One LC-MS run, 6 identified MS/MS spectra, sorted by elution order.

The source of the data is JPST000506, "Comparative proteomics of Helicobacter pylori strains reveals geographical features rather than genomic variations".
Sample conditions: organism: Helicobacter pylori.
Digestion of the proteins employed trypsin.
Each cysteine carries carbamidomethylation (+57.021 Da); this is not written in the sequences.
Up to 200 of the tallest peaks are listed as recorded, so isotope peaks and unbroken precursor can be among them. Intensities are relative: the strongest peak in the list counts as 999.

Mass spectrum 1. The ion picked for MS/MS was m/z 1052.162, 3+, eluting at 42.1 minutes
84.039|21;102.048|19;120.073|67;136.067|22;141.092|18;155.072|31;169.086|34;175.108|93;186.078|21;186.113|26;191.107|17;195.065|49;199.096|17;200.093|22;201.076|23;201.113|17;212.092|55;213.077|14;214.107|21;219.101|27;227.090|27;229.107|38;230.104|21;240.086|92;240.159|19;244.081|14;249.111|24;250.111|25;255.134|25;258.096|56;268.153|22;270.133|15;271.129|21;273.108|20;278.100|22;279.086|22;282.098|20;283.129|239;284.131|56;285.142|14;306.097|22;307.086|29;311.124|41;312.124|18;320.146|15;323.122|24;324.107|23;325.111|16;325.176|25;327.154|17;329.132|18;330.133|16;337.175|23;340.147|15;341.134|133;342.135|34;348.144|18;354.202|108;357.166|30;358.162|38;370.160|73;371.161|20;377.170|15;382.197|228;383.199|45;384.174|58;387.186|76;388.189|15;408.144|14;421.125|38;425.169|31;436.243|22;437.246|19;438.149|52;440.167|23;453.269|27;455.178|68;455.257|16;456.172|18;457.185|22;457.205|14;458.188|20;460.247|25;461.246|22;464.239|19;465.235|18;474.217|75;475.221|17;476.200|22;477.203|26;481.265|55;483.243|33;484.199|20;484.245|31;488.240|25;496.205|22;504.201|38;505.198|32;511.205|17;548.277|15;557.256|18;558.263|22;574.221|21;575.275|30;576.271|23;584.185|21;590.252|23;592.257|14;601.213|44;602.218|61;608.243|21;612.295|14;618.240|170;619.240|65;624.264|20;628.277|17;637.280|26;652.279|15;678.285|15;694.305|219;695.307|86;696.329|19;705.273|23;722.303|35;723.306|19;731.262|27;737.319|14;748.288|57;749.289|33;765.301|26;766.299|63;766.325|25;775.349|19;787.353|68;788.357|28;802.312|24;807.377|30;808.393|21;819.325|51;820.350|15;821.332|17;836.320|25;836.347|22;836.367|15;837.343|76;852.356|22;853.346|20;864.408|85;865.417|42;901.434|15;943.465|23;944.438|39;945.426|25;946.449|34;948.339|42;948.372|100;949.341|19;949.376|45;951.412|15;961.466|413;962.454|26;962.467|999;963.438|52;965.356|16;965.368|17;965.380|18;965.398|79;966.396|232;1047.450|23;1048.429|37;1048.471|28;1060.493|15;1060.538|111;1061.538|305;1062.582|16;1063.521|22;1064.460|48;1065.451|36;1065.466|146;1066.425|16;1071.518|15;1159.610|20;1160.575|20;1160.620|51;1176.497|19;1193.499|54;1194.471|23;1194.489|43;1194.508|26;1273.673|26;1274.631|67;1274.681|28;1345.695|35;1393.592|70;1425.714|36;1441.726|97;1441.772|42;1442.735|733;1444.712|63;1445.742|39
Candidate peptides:
#1 NPENYFAEVEQAAFSPSNVVPGIGYSPDR, 90%
Ion assignments:
mz,ion
229.107,y4-NH3++
455.178,b4
457.205,y4-NH3
590.252,a5
601.213,b5-NH3
618.240,b5
619.240,b5 M+1
637.280,y5
694.305,y6
695.307,y6 M+1
737.319,a6
748.288,b6-NH3
749.289,b6-NH3 M+1
765.301,b6
819.325,b7-NH3
836.347,b7
864.408,y8
865.417,y8 M+1
943.465,y9-H2O
944.438,y9-NH3
948.372,b8-NH3
949.376,b8-NH3 M+1
961.466,y9
965.398,b8
1047.450,b9-NH3
1060.538,y10
1064.460,b9
1159.610,y11
1176.497,b10-NH3
1193.499,b10
1194.508,b10 M+1
1273.673,y12
1274.681,y12 M+1

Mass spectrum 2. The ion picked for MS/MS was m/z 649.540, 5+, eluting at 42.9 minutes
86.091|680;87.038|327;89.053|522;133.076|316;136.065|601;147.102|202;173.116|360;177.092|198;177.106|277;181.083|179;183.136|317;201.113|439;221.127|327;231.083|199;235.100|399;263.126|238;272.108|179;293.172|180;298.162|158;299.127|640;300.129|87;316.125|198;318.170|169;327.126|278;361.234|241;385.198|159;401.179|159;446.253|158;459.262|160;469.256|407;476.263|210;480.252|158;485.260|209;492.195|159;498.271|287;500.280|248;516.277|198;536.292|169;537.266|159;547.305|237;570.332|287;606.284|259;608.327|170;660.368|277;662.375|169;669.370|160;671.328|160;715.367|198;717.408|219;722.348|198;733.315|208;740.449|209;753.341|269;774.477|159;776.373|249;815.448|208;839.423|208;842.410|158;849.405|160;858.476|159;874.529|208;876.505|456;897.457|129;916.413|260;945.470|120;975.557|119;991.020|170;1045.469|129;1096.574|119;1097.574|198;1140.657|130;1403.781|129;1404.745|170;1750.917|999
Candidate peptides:
#1 SLITTPIYYVNDIPHIGHAYTTLIADTLK, 90%
Ion assignments:
mz,ion
361.234,y3
476.263,y4
547.305,y5
660.368,y18+++
874.529,y8
975.557,y9
1096.574,y20++
1403.781,y13
1750.917,y16

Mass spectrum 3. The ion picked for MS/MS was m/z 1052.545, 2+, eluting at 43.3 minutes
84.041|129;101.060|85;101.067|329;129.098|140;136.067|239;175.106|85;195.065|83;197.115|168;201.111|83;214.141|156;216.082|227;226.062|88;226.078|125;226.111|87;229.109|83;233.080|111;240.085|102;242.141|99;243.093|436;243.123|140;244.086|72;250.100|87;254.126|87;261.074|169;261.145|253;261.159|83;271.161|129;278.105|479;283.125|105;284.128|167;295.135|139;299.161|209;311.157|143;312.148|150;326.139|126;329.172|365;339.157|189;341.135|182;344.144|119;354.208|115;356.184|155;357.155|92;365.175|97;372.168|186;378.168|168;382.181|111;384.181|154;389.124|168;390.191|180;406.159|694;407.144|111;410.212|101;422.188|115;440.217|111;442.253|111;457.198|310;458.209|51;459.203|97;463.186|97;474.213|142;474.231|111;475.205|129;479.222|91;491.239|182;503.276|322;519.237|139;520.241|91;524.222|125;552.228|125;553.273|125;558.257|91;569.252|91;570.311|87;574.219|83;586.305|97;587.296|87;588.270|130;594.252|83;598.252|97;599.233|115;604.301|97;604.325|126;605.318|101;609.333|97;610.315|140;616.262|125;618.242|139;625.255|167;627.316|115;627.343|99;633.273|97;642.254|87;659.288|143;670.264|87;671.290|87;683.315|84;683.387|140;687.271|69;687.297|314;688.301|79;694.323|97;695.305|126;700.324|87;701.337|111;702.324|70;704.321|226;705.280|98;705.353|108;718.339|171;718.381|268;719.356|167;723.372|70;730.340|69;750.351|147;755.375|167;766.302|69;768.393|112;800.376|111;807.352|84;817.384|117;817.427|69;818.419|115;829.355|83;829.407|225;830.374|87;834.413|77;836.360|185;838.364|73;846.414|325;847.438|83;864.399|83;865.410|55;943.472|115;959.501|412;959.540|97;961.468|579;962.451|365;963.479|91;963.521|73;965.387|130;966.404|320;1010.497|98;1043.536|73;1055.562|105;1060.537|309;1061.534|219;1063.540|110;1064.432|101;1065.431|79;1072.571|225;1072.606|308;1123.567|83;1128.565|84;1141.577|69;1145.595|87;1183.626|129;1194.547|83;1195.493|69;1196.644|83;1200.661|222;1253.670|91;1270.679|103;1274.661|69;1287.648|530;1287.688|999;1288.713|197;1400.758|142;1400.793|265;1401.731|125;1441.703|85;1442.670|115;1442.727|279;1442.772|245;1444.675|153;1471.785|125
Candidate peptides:
#1 YNQINAISQLLQNTLENK, 99%
Ion assignments:
mz,ion
278.105,b2
378.168,a3
390.191,y3
503.276,y4
586.305,y5-H2O
587.296,y5-NH3
604.325,y5
616.262,b5-NH3
687.297,b6-NH3
688.301,b6-NH3 M+1
701.337,y6-NH3
704.321,b6
718.381,y6
800.376,b7-NH3
817.427,b7
829.407,y7-NH3
846.414,y7
959.501,y8
1043.536,parent-H2O++
1055.562,y9-NH3
1072.606,y9
1128.565,b10-NH3
1145.595,b10
1183.626,y10-NH3
1200.661,y10
1287.688,y11
1400.758,y12
1471.785,y13
Likely also present: NPENYFAEVEQAAFTPANVVPGIGYSPDR/3 at m/z 1051.49, with b5 618.242, y9 961.468, b8 965.387, y10 1060.537

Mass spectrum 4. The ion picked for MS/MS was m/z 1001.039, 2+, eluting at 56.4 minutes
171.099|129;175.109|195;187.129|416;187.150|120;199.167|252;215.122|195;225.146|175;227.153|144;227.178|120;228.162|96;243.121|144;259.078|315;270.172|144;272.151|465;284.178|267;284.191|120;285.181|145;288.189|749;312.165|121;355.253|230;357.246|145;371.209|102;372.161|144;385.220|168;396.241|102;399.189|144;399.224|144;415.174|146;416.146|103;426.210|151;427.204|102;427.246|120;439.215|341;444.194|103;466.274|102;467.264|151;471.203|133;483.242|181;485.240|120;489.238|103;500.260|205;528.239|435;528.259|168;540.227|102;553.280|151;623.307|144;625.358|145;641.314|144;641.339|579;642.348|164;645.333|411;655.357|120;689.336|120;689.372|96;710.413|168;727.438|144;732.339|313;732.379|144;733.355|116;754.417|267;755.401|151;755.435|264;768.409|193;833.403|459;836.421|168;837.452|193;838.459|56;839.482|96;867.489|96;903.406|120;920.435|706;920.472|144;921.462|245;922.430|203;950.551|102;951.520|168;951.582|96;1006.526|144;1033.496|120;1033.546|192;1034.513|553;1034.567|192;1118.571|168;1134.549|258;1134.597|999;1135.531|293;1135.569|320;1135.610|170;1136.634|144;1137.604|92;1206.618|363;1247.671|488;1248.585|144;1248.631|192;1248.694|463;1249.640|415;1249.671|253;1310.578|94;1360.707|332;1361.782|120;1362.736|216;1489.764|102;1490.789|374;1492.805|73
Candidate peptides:
#1 ILGVEEIITLSTSPMELR, 99%
Ion assignments:
mz,ion
227.178,b2
284.191,b3
641.339,b6
642.348,b6 M+1
645.333,y5
732.379,y6
833.403,y7
903.406,y8-NH3
920.435,y8
950.551,b9-H2O
1033.546,y9
1134.597,y10
1135.610,y10 M+1
1247.671,y11
1489.764,y13
Likely also present: TIGLVGLGDQDTYSETFAEGIFHIYEK/3 at m/z 1001.82, with y3 439.215, y8 1006.526, y9 1135.569, y10 1206.618

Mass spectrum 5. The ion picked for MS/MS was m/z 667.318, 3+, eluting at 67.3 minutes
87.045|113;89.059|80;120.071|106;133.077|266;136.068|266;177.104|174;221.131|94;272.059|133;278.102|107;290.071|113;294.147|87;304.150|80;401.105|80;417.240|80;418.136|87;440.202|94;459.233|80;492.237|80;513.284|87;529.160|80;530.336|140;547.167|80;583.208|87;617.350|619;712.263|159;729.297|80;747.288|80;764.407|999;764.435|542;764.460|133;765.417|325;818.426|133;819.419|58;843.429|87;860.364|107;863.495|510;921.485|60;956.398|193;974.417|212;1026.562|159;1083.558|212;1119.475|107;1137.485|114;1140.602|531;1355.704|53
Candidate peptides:
#1 ECEQVTLGGYVFSLLER, 99%
Ion assignments:
mz,ion
401.105,b3-H2O
417.240,y3
418.136,CEQ internal
529.160,b4-H2O
530.336,y4
617.350,y5
729.297,b6-H2O
747.288,b6
764.435,y6
860.364,b7
863.495,y7
956.398,b9-H2O
974.417,b9
1026.562,y8
1083.558,y9
1119.475,b10-H2O
1137.485,b10
1140.602,y10

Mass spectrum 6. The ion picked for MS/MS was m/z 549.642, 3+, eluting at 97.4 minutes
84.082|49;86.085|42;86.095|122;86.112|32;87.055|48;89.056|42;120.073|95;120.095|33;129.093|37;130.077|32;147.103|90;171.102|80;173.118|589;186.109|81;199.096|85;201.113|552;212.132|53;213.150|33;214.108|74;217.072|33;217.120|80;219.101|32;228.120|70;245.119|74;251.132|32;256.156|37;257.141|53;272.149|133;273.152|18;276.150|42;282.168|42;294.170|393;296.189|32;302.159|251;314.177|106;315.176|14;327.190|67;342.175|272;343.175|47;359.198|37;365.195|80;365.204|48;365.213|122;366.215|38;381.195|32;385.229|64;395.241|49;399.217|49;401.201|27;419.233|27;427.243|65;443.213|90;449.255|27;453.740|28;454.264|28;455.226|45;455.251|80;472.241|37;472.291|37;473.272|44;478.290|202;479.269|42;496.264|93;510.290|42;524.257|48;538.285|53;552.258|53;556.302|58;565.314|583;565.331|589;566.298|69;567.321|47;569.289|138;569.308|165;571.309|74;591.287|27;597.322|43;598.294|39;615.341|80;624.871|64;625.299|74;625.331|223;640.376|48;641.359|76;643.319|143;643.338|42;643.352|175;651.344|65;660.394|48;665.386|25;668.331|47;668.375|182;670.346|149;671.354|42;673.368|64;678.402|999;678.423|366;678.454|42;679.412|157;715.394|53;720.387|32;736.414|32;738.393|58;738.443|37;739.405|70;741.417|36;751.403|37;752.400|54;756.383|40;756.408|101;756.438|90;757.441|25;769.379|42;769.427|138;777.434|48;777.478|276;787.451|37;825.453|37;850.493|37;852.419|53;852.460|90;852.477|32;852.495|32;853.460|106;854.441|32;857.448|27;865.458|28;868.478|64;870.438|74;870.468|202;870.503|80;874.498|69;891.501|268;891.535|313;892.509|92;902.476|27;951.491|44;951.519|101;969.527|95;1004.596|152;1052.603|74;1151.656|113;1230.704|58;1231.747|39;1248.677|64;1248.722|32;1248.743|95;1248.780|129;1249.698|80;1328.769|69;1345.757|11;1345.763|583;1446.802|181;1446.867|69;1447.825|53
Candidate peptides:
#1 SLTPPFLNVLSLAFK, 99%
Ion assignments:
mz,ion
84.082,imm. K-NH3
86.095,imm. L/I
87.055,imm. N
365.213,y3
366.215,y3 M+1
399.217,b4
565.331,y5
569.308,PPFLN internal
624.871,y11++
625.331,b6-H2O
643.352,b6
660.394,y6-H2O
668.375,PPFLNV internal
678.423,y6
715.394,y13-NH3++
756.438,b7
757.441,b7 M+1
777.478,y7
852.460,b8-H2O
853.460,b8-NH3
870.468,b8
874.498,y8-NH3
891.535,y8
951.519,b9-H2O
969.527,b9
1004.596,y9
1151.656,b11-H2O
1230.704,y11-H2O
1248.743,y11
1328.769,y12-NH3
1345.763,y12
1446.802,y13